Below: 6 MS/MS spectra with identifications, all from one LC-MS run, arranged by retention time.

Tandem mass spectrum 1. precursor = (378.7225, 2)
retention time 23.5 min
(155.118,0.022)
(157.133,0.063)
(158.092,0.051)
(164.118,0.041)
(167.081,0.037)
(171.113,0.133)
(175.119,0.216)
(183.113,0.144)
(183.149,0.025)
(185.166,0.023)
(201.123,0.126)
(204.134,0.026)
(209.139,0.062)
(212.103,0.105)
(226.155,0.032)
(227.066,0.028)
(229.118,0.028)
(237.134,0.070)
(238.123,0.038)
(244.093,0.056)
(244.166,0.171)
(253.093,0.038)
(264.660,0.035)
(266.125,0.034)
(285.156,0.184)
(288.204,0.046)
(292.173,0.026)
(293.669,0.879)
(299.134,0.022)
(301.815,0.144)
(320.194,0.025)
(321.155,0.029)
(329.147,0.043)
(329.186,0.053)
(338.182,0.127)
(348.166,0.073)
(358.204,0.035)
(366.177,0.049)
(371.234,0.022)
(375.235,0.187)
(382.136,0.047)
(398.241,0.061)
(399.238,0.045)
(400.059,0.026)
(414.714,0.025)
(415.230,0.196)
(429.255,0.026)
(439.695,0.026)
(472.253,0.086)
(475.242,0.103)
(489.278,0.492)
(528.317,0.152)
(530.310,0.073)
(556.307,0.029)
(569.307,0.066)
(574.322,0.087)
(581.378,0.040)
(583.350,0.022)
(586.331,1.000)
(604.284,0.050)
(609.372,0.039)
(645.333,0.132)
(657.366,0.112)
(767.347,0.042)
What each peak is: 175.12 [y1], 288.20 [y2], 375.24 [y3], 489.28 [y4], 586.33 [y5], 293.67 [y5^2], 657.37 [y6], 329.19 [y6^2], 171.11 [b2], 158.09 [y1-17], 358.20 [y3-17], 472.25 [y4-17], 569.31 [y5-17], 285.16 [y5-17^2], 183.11 [int SI-18], 201.12 [int SI], 212.10 [int PN], 299.13 [int PNS]
Best hit: VAPNSIR
Reliability: near certain
Chemical formula: C32H57N11O10; Mass error: +1.9 ppm

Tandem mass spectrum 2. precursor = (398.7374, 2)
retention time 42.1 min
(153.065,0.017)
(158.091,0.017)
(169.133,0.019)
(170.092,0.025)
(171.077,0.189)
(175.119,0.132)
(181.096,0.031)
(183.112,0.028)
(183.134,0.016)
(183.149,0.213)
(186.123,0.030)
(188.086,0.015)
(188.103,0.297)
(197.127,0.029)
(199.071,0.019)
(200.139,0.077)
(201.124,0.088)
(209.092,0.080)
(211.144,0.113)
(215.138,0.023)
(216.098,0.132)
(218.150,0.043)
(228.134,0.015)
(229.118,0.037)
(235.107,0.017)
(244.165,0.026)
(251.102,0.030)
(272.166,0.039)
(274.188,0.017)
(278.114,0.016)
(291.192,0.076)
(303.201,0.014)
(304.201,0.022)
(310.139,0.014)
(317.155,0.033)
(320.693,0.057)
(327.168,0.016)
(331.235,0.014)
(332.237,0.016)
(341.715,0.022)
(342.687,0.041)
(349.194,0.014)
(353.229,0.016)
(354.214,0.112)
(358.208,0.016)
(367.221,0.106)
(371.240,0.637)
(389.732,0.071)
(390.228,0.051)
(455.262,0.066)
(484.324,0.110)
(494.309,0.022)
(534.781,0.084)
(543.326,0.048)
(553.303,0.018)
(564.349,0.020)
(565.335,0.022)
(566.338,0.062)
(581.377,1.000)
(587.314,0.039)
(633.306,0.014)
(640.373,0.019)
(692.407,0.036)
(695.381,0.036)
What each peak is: 175.12 [y1], 274.19 [y2], 371.24 [y3], 484.32 [y4], 581.38 [y5], 291.19 [y5^2], 341.72 [y6^2], 216.10 [b2], 158.09 [y1-17], 353.23 [y3-18], 354.21 [y3-17], 564.35 [y5-17], 199.07 [b2-17], 188.10 [a2], 389.73 [precursor-18^2], 390.23 [precursor-17^2], 169.13 [int PV-28], 183.15 [int PI-28], 197.13 [int PV], 211.14 [int PI]
Best hit: NTPIPVR
Reliability: near certain
Chemical formula: C35H61N11O10; Mass error: -0.1 ppm

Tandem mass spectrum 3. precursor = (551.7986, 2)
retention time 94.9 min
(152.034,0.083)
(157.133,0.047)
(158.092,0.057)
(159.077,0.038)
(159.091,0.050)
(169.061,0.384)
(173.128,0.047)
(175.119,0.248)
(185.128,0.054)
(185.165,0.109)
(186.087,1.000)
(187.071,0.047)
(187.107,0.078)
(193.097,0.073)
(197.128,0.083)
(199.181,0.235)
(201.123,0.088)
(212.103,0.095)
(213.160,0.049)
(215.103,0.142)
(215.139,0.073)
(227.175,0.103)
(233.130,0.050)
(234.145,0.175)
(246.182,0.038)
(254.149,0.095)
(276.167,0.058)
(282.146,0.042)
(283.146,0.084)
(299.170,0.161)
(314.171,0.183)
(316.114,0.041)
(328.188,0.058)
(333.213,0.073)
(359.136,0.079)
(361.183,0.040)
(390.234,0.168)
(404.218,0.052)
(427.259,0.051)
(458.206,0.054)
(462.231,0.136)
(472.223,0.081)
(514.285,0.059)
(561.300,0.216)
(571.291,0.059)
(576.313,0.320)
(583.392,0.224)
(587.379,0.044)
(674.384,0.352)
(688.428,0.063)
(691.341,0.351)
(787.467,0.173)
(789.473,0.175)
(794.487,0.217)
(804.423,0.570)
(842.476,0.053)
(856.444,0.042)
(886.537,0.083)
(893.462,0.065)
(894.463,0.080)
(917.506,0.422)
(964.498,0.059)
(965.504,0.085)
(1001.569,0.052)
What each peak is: 234.15 [y2], 333.21 [y3], 390.23 [y4], 576.31 [y5], 691.34 [y6], 804.42 [y7], 917.51 [y8], 186.09 [b2], 299.17 [b3], 514.29 [y9-18^2], 169.06 [b2-17], 282.15 [b3-17], 158.09 [a2], 187.11 [int VS], 199.18 [int II-28], 227.18 [int II], 359.14 [int DWG], 458.21 [int DWGV], 159.09 [imm W]
Best hit: GQIIDWGVSK
Reliability: near certain
Chemical formula: C50H79N13O15; Mass error: +0.7 ppm

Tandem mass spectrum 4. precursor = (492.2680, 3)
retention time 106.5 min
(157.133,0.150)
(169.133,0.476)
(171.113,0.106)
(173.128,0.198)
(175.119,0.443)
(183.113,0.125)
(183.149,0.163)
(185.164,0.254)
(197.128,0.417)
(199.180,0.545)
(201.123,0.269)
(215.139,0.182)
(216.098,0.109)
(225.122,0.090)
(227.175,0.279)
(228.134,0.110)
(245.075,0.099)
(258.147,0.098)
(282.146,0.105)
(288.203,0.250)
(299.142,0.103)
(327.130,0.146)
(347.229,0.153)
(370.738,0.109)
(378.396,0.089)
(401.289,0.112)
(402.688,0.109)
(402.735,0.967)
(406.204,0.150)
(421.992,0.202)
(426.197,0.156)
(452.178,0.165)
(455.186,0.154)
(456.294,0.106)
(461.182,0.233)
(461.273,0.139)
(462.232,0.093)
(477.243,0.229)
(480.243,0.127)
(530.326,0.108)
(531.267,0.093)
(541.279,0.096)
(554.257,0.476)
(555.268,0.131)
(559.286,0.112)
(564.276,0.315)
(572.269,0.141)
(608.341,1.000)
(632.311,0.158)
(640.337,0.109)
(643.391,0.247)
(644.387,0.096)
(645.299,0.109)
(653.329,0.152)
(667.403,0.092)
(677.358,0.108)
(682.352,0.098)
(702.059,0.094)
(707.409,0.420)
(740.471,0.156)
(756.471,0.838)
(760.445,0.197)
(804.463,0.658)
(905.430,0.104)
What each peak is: 347.23 [y3], 461.27 [y4], 608.34 [y5], 707.41 [y6], 804.46 [y7], 402.74 [y7^2], 216.10 [b3], 572.27 [b7], 327.13 [b4-18], 426.20 [b5-18], 554.26 [b7-18], 653.33 [b8-18], 228.13 [int VAG], 559.29 [int PVFNT]
Best hit: GGTEVAGVPVFNTVK
Reliability: near certain
Chemical formula: C66H107N17O21; Mass error: -0.4 ppm

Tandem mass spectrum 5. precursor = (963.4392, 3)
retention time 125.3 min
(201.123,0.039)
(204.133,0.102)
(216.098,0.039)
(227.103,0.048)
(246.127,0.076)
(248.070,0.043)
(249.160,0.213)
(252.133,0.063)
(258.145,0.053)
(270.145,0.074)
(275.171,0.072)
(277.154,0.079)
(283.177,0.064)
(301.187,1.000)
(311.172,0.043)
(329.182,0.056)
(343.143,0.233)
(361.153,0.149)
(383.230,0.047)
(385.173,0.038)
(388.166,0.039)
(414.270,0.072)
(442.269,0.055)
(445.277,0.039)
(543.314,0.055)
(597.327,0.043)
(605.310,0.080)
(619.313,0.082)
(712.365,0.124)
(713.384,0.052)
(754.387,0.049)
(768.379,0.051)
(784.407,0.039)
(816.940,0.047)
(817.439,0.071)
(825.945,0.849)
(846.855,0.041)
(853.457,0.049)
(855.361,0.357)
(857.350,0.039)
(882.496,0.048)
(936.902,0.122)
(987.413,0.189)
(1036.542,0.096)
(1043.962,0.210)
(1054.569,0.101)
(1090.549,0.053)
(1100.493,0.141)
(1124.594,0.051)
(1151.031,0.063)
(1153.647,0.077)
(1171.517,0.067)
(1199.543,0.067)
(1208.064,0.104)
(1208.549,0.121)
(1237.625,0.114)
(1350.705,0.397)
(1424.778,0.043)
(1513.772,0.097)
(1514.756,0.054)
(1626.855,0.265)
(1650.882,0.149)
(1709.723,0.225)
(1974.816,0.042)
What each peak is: 275.17 [y2], 445.28 [y4], 605.31 [y5], 768.38 [y6], 1100.49 [y9], 1171.52 [y10], 1709.72 [y15], 855.36 [y15^2], 936.90 [y16^2], 987.41 [y17^2], 1043.96 [y18^2], 1151.03 [y20^2], 1208.06 [y21^2], 201.12 [b2], 361.15 [b3], 258.15 [y2-17], 846.86 [y15-17^2], 1199.54 [y21-17^2], 343.14 [b3-18], 784.41 [b7-18], 311.17 [int INT-18], 329.18 [int INT], 388.17 [int C(cam)IN], 442.27 [int INTL]
Best hit: LSC(cam)INTLLTYPSGC(cam)HATC(cam)AYC(cam)GLQK
Reliability: very likely
Chemical formula: C122H194N34O39S4; Mass error: -5.8 ppm
Further peaks fit a co-eluting peptide: YIPEGTIVHNIEFIPGK [z=2] - 204.13 [y2], 277.15 [b2], 301.19 [y3], 414.27 [y4], 1054.57 [y9], 1513.77 [b13], 1626.86 [b14], 1650.88 [y15]

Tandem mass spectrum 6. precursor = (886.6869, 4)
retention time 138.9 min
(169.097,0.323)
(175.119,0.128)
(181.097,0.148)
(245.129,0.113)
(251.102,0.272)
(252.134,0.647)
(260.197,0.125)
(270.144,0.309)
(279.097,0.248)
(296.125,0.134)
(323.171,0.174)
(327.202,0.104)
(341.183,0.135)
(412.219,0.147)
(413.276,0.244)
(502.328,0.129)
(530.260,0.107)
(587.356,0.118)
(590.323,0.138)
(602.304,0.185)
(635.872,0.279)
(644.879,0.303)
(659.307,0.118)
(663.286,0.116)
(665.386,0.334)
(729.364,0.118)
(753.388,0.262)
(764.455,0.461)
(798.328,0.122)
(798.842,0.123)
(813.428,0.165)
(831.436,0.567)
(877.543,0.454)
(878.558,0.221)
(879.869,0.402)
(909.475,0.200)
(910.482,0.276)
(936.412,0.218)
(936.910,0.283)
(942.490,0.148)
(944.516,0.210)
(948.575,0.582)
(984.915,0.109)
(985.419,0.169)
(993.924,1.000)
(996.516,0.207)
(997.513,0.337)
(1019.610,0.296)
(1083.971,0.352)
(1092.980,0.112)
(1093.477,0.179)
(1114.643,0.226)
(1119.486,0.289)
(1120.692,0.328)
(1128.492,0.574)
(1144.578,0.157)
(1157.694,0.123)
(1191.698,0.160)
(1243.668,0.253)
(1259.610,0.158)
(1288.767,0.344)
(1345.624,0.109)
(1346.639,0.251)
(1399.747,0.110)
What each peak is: 260.20 [y2], 502.33 [y4], 665.39 [y5], 764.46 [y6], 877.54 [y7], 948.58 [y8], 1019.61 [y9], 1191.70 [y11], 644.88 [y12^2], 602.30 [b5], 879.87 [b15^2], 936.41 [b16^2], 993.92 [b17^2], 1092.98 [b19^2], 1128.49 [b20^2], 635.87 [y12-18^2], 663.29 [b12-18^2], 984.92 [b17-18^2], 1083.97 [b19-18^2], 1119.49 [b20-18^2], 169.10 [int AP], 251.10 [int DY-28], 252.13 [int PTA-18], 270.14 [int PTA], 279.10 [int DY], 341.18 [int TAPA], 412.22 [int PATAA], 936.91 [b16^2 M+1], 985.42 [b17-18^2 M+1], 1093.48 [b19^2 M+1]
Best hit: IDHHVGGEFYGMHDYIDPTAPATAALVYEIIK
Reliability: very likely
Chemical formula: C163H239N39O48S; Mass error: +0.1 ppm

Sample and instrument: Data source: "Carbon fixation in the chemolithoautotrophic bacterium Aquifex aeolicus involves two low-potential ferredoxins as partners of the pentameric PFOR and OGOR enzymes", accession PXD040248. Taxon: Aquifex aeolicus. Cells lysed, total soluble and membrane proteins solubilised in 5% SDS, trypsin digested on S-Trap micro columns; nano-LC C18 (EASY-spray) on Q Exactive Plus, top-10 data-dependent acquisition, Proteome Discoverer/Sequest search. Sample details: strain: VF5; material: cells; medium: SME mineral medium with thiosulfate under H2/CO2; time: late exponential phase; extract: total protein extract (5% SDS), S-Trap digestion. enzyme=trypsin. The experiment used HCD for fragmentation.